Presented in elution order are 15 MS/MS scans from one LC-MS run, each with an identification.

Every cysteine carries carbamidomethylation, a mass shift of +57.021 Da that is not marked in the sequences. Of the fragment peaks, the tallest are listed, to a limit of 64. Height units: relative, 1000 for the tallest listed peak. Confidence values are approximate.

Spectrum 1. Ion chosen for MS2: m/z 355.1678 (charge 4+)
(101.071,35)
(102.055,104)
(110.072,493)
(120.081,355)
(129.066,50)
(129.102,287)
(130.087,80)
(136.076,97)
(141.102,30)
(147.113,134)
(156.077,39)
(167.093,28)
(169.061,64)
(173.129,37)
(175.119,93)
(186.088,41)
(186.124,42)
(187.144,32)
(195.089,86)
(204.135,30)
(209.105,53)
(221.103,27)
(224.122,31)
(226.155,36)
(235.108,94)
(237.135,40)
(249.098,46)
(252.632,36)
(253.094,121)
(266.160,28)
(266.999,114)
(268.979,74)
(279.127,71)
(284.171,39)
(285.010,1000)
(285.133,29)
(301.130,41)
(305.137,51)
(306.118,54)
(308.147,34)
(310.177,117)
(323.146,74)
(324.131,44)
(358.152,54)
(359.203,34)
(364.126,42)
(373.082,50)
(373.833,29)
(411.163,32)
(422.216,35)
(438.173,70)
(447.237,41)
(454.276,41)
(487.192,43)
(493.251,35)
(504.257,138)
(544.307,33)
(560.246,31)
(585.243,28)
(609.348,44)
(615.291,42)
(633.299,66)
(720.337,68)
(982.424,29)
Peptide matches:
#1 LGQHDFSEGHYK (99%)
Fragment ions:
110.072	immonium H
120.081	immonium F
129.102	y1-18
504.257	y4
147.113	y1
310.177	y2
102.055	immonium E
136.076	immonium Y
130.087	y1-17
323.146	int GQH
438.173	int GQHD
720.337	y6
633.299	y5
306.118	int EGH-18
358.152	int GHY
324.131	int EGH
487.192	int HDFS
615.291	y5-18
447.237	y3
252.632	y4^2
101.071	immonium Q
308.147	y5-18^2
411.163	int SEGH
224.122	y3^2
560.246	y9^2
982.424	y8
373.833	y9^3

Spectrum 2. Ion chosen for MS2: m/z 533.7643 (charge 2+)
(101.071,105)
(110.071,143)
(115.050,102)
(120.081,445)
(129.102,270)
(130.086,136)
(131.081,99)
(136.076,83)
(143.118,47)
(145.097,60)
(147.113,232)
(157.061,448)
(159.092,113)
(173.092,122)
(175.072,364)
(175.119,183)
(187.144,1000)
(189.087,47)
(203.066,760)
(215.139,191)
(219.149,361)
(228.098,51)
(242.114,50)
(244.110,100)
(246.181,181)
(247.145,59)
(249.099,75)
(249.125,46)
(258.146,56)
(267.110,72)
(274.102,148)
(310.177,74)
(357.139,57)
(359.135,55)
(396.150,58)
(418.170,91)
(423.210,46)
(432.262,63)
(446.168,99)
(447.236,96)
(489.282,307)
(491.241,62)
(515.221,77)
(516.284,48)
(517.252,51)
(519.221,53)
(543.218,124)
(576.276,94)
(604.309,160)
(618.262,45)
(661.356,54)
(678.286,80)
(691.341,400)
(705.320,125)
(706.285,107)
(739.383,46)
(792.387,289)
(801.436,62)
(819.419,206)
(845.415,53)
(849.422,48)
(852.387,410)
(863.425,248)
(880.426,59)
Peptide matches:
#1 TLFEEHYK (99%)
Fragment ions:
187.144	a2
120.081	immonium F
852.387	y6
129.102	y1-18
147.113	y1
215.139	b2
110.071	immonium H
130.086	y1-17
705.320	y5
543.218	int FEEH
447.236	y3
576.276	y4
136.076	immonium Y
310.177	y2
396.150	int EEH

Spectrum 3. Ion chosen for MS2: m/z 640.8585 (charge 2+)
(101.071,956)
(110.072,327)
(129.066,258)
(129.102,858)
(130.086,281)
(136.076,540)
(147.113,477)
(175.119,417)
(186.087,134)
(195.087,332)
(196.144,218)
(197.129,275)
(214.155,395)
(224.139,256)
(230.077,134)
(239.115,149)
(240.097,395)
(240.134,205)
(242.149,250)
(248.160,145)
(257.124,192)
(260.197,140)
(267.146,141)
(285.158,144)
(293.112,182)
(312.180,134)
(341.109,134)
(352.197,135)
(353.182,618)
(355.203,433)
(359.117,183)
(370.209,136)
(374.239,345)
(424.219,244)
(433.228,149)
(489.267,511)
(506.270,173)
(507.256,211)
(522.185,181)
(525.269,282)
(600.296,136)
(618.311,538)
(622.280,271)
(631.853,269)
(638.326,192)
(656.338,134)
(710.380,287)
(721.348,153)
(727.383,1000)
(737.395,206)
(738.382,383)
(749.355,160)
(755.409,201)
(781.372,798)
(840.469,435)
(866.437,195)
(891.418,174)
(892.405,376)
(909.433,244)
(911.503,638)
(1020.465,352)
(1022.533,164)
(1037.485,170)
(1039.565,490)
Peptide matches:
#1 QIQAISNTLHR (99%)
Fragment ions:
727.383	y6
101.071	a1
911.503	y8
353.182	b3-17
1039.565	y9
840.469	y7
175.119	y1
214.155	a2
738.382	b7-17
110.072	immonium H
631.853	p-18^2
224.139	b2-18
242.149	b2
424.219	b4-17
737.395	b7-18
755.409	b7
1022.533	y9-17
370.209	b3
352.197	b3-18
312.180	y2
Likely interfering peptide: QGVKENVQQQYEDNIK [z=3] - y1 147.113, b2 186.087, y2 260.197, b3 285.158, y3 374.239, y4 489.267, y5 618.311, b6 656.338, y6 781.372, y7 909.433, y8 1037.485

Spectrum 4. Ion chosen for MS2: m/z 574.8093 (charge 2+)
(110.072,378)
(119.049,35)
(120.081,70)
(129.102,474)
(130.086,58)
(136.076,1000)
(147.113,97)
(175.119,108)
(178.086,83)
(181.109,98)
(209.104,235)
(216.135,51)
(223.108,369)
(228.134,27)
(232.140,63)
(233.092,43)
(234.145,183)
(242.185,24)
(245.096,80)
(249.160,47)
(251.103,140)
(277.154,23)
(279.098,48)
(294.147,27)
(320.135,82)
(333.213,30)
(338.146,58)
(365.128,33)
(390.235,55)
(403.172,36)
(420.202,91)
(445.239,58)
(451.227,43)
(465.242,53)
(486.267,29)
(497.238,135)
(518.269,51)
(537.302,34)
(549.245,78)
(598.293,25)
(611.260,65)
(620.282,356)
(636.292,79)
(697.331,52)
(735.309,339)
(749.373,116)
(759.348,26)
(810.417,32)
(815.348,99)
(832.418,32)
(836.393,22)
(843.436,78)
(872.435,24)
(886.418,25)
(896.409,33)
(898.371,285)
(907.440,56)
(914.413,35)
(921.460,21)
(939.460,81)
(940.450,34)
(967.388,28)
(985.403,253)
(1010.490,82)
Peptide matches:
#1 LKAWQDIM(+15.99)K (90%)
Fragment ions:
129.102	y1-18
147.113	y1
843.436	y7-64
130.086	y1-17
907.440	y7
518.269	y8^2
486.267	y8-64^2
294.147	y2
242.185	b2
836.393	y6

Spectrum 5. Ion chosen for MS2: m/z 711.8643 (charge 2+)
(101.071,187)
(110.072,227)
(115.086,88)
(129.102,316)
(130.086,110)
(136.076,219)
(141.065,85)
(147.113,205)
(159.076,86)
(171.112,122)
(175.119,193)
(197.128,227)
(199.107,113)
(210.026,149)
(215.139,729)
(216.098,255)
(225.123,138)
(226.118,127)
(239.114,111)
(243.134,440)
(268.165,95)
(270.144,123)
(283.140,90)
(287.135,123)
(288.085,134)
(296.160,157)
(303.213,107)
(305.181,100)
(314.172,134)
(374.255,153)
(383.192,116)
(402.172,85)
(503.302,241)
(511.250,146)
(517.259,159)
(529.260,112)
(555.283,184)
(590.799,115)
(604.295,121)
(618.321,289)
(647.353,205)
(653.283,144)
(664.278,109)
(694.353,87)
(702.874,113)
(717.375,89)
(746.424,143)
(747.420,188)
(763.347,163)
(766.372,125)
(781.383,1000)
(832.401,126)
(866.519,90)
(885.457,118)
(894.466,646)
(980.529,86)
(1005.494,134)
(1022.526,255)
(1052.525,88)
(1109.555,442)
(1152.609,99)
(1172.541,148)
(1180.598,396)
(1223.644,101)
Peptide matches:
#1 ELASQIYDEARK (99%)
Fragment ions:
781.383	y6
215.139	a2
894.466	y7
1109.555	y9
243.134	b2
1180.598	y10
129.102	y1-18
618.321	y5
216.098	int SQ
1022.526	y8
136.076	immonium Y
147.113	y1
101.071	immonium Q
555.283	y9^2
296.160	b3-18
374.255	y3
511.250	b5-18
225.123	b2-18
314.172	b3
1005.494	y8-17
287.135	int ASQ
383.192	b4-18
590.799	y10^2
529.260	b5
130.086	y1-17
303.213	y2
159.076	int AS
141.065	int AS-18

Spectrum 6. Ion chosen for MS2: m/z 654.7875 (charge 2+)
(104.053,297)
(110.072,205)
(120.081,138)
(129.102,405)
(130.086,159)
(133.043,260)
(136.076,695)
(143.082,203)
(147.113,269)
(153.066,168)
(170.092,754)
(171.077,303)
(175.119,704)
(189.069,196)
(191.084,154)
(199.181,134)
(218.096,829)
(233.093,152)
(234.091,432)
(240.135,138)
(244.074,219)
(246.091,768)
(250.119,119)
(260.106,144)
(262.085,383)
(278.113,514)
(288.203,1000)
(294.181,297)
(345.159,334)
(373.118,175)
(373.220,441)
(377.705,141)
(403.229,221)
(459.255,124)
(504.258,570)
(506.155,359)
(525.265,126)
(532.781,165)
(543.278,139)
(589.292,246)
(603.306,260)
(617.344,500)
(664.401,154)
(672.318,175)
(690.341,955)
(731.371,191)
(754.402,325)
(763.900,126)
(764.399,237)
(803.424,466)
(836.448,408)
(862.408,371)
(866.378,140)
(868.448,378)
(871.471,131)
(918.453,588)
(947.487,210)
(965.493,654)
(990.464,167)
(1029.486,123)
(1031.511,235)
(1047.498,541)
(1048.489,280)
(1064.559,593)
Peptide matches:
#1 CTEDITADDLR (99%)
Fragment ions:
288.203	y2
690.341	y6
175.119	y1
918.453	y8
1047.498	y9
803.424	y7
234.091	a2
262.085	b2
506.155	b4
133.043	a1
589.292	y5
403.229	y3
244.074	b2-18
373.118	b3-18
1029.486	y9-18

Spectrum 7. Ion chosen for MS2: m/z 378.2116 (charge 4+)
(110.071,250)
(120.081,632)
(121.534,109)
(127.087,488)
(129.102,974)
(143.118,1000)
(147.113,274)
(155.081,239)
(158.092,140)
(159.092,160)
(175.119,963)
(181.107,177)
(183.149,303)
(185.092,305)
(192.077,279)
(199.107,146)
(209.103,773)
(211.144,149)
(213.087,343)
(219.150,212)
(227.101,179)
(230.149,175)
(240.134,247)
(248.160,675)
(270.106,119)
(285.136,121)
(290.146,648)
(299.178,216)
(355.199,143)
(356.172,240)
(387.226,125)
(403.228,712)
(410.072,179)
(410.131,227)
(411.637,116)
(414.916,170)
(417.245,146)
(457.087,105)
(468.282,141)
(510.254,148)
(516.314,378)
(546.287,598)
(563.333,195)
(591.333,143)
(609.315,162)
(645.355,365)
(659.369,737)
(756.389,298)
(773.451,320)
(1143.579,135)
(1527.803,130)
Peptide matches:
#1 GPDPEKIKEILDR (99%)
Fragment ions:
175.119	y1
403.228	y3
290.146	y2
127.087	a2
516.314	y4
645.355	y5
773.451	y6
155.081	b2
563.333	y9-18^2
355.199	int PEK
468.282	int PEKI
158.092	y1-17
387.226	y6^2
270.106	b3

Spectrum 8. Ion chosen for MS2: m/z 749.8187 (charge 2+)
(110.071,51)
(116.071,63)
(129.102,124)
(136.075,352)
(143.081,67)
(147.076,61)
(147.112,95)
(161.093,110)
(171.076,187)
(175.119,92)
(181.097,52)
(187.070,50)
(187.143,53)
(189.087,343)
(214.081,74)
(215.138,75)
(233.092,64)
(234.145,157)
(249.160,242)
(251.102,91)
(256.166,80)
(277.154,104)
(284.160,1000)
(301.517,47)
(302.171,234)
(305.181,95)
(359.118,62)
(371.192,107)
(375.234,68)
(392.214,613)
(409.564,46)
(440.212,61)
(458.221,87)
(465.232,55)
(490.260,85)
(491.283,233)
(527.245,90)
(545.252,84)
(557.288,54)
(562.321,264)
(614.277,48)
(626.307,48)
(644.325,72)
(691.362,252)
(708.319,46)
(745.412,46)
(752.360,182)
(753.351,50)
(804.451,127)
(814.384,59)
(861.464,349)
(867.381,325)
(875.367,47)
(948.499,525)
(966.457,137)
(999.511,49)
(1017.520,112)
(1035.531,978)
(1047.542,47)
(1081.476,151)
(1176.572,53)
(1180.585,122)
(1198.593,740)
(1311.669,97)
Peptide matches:
#1 SSGGEDVDFDDLSR (90%)
Fragment ions:
867.381	y7
752.360	y6
1081.476	y9
966.457	y8
175.119	y1
490.260	y4
214.081	b3-18
375.234	y3
147.076	a2
Likely interfering peptide: STIYSSGLEAVSASK [z=2] - y1 147.112, b2 189.087, y2 234.145, b3 302.171, y3 305.181, y4 392.214, b4 465.232, y5 491.283, y6 562.321, y7 691.362, y9 861.464, y10 948.499, y11 1035.531, y12 1198.593, y13 1311.669

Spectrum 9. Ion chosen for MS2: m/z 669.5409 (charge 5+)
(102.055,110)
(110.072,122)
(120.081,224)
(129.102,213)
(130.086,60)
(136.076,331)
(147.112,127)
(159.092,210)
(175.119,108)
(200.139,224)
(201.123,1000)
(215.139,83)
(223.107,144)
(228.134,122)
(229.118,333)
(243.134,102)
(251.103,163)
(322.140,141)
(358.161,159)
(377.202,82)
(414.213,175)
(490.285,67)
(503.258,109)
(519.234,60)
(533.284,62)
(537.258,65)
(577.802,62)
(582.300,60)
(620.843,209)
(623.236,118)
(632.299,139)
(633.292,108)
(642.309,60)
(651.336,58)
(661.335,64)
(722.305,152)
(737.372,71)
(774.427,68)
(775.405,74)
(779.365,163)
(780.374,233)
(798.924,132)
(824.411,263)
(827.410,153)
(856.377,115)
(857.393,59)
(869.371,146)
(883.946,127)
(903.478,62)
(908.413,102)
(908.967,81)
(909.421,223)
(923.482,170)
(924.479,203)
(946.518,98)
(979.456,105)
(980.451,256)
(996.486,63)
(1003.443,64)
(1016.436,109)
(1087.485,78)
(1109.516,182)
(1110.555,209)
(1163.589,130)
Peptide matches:
#1 DLEDYKIEHGTIIGYPHAKPYEGNLLTEK (90%)
Fragment ions:
201.123	a2
229.118	b2
136.076	immonium Y
129.102	y1-18
358.161	b3
798.924	y14^2
1163.589	y10
147.112	y1
110.072	immonium H
102.055	immonium E
377.202	y3
908.967	y16^2
774.427	y7
490.285	y4
661.335	b17^3
903.478	y8
130.086	y1-17
582.300	y10^2
Likely interfering peptide: DLEAEFEAEQR [z=2] - y1 175.119, y4 503.258, y5 632.299, y6 779.365, y7 908.413

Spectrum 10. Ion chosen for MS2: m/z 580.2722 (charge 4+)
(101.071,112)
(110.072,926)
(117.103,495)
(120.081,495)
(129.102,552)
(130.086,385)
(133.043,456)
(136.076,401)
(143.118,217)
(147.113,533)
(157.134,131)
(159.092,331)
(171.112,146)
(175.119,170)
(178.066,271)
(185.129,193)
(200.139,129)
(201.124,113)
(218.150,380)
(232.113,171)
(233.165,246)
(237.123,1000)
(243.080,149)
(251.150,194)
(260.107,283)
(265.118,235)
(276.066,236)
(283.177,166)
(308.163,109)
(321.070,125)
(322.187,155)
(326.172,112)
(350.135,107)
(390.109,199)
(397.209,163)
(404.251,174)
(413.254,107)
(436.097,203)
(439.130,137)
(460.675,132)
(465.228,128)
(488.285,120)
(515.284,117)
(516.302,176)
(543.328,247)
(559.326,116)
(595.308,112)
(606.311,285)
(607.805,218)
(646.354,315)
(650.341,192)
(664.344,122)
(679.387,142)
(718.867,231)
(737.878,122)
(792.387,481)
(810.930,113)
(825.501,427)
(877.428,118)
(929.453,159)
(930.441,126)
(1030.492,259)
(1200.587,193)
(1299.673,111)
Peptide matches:
#1 VCCDYALHVAVTHWSDSVAK (99%)
Fragment ions:
110.072	immonium H
129.102	y1-18
147.113	y1
792.387	y7
133.043	immonium C(cam)
136.076	immonium Y
130.086	y1-17
218.150	y2
159.092	immonium W
606.311	y6
260.107	b2
1030.492	y9
718.867	y13^2
436.097	int CCD
1200.587	y11
650.341	y12^2
404.251	y4
232.113	a2
929.453	y8
322.187	int ALH
439.130	int CDY
200.139	y2-18
465.228	y8^2
201.124	y2-17
810.930	y15^2
595.308	y16^3
1299.673	y12
350.135	int DYA

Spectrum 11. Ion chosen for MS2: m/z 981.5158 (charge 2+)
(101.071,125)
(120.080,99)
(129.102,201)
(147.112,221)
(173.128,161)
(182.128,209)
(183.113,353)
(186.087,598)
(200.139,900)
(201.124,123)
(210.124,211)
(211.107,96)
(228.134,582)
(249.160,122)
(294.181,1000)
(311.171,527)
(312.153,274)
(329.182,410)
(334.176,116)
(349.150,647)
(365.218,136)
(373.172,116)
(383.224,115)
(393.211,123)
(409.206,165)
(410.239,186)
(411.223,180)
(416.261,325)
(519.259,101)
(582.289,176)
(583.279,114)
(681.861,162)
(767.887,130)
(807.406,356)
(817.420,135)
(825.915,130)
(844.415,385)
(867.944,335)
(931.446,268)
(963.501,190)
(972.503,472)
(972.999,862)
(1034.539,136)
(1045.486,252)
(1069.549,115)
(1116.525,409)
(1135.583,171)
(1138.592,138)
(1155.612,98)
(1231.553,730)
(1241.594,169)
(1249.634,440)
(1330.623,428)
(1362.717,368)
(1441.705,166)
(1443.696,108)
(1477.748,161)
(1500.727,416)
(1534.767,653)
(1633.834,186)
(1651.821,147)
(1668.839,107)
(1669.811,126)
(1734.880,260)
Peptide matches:
#1 QVTVGDINTARPGMLDFK (90%)
Fragment ions:
294.181	y2
200.139	a2
972.999	p-17^2
1534.767	y14
228.134	b2
311.171	b3-18
972.503	p-18^2
1249.634	y11
329.182	b3
1362.717	y12
807.406	y7
183.113	int VT-18
867.944	y16^2
312.153	b3-17
1734.880	y16
147.112	y1
210.124	b2-18
129.102	y1-18
963.501	y8
410.239	b4-18
1633.834	y15
411.223	b4-17
582.289	b6-18
1135.583	y10
409.206	y3
681.861	y12^2
173.128	int VT-28
1477.748	y13
1651.821	b16-17
1138.592	b11-17
1034.539	y9
817.420	y15^2
825.915	b16-18^2
767.887	y14^2
101.071	a1
201.124	int VT
373.172	int TVGD
1668.839	b16
120.080	immonium F
1155.612	b11
211.107	b2-17

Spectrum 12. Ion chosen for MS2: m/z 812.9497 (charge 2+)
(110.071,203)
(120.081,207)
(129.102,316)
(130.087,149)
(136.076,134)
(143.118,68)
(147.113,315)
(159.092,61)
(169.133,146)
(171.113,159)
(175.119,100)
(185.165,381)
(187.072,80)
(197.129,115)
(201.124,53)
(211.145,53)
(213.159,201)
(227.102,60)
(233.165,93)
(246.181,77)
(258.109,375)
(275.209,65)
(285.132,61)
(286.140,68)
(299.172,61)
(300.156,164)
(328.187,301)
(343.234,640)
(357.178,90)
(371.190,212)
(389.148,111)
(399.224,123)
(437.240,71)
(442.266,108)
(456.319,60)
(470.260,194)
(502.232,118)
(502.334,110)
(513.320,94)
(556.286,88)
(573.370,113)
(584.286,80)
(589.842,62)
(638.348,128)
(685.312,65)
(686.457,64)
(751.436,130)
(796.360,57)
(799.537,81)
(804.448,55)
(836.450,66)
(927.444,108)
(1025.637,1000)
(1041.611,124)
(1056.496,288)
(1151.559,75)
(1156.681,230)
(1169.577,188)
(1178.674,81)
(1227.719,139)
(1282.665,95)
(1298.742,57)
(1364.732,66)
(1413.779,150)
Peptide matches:
#1 VAEFHTELELLPVK (99%)
Fragment ions:
343.234	y3
129.102	y1-18
147.113	y1
1056.496	b9
120.081	immonium F
110.071	immonium H
1169.577	b10
300.156	b3
171.113	b2
130.087	y1-17
1041.611	y9
927.444	b8
1282.665	b11
556.286	a5
1178.674	y10
584.286	b5
246.181	y2
1151.559	b10-18
143.118	a2
589.842	y10^2
456.319	y4
796.360	b7-18

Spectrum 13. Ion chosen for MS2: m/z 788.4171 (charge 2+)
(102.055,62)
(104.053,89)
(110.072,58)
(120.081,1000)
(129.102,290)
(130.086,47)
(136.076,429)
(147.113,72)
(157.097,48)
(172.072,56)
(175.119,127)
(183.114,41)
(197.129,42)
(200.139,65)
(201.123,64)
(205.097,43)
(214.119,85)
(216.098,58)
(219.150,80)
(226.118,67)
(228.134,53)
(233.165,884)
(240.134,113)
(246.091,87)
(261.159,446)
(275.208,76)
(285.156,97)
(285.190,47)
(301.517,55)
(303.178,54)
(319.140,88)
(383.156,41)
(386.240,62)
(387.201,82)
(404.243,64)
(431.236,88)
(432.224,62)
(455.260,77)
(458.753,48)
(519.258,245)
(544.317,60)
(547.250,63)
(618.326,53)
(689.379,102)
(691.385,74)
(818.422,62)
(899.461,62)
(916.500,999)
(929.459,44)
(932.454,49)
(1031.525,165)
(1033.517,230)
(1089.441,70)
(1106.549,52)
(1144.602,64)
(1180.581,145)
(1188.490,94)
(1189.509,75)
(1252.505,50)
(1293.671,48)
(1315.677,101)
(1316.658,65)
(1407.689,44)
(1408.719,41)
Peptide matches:
#1 IFGNLDPQFIQQR (99%)
Fragment ions:
120.081	immonium F
916.500	y7
233.165	a2
261.159	b2
1031.525	y8
175.119	y1
1315.677	y11
285.156	int GNL
431.236	y3
319.140	int FGN
691.385	y5
226.118	int PQ
200.139	int NL-28
1144.602	y9
432.224	b4
544.317	y4
172.072	int GN
303.178	y2
228.134	int NL
458.753	y7^2
205.097	int FG

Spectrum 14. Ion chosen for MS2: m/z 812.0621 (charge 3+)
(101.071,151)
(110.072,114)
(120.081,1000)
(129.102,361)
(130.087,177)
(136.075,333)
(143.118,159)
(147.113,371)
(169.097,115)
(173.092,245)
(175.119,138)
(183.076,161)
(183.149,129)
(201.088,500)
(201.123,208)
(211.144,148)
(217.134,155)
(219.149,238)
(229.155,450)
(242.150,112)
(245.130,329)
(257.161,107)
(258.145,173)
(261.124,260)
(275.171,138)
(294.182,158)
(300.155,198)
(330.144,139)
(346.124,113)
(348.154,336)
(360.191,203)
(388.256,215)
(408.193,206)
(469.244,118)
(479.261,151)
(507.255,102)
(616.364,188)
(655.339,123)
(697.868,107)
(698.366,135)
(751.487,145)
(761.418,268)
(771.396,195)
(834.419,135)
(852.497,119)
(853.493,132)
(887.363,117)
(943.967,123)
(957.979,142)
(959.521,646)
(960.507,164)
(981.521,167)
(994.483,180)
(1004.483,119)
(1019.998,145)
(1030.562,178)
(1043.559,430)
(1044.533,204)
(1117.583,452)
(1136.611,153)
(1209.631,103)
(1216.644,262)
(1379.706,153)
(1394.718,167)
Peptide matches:
#1 EAFVTSEEFGQDLEHVEVLQK (99%)
Fragment ions:
120.081	immonium F
201.088	b2
147.113	y1
129.102	y1-18
348.154	b3
173.092	a2
388.256	y3
771.396	y13^2
616.364	y5
994.483	y17^2
130.087	y1-17
258.145	y2-17
1394.718	y12
981.521	y8
183.076	b2-18
101.071	immonium Q
479.261	int LEHV
330.144	b3-18
275.171	y2
698.366	y12^2 isotope
943.967	y16^2
852.497	y7
110.072	immonium H
346.124	int SEE
257.161	y2-18
697.868	y12^2
1209.631	y10

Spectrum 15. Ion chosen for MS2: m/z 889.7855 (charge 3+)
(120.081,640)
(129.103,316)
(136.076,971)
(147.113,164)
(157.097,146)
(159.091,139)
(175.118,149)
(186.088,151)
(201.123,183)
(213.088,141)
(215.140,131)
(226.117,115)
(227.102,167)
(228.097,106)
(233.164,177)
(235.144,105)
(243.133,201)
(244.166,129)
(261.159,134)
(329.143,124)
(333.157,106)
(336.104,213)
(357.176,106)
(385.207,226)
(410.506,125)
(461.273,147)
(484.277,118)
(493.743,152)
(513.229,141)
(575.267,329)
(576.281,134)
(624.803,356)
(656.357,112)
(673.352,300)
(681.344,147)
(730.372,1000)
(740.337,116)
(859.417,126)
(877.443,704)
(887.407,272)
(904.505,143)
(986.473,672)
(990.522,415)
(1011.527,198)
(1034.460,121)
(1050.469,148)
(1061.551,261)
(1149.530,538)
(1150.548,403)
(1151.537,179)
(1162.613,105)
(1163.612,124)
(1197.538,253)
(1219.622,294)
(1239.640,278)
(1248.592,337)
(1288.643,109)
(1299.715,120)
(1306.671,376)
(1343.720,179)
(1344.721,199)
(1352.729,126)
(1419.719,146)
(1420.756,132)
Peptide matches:
#1 VPEGWNGFVYVLSGTALFGPDDKAK (95%)
Fragment ions:
730.372	y7
136.076	immonium Y
877.443	y8
986.473	b9
120.081	immonium F
1149.530	b10
990.522	y9
1306.671	y13
1248.592	b11
129.103	y1-18
673.352	y6
1219.622	y12
887.407	b8
1061.551	y10
201.123	y2-17
233.164	int LF-28
227.102	int PE
147.113	y1
461.273	y4
213.088	int PD
159.091	immonium W
261.159	int LF
1163.612	y11 isotope
740.337	b7
1288.643	y13-18
357.176	y7-17^2
1162.613	y11

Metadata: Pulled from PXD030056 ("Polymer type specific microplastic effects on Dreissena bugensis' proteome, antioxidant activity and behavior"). The origin of the sample is Dreissena rostriformis bugensis. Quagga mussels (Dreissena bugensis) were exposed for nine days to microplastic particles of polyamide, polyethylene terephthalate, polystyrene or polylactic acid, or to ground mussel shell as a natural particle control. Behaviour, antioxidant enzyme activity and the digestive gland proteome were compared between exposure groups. Experimental condition: material: digestive gland. Digestion was done with trypsin. The peptides were measured on Q Exactive HF-X.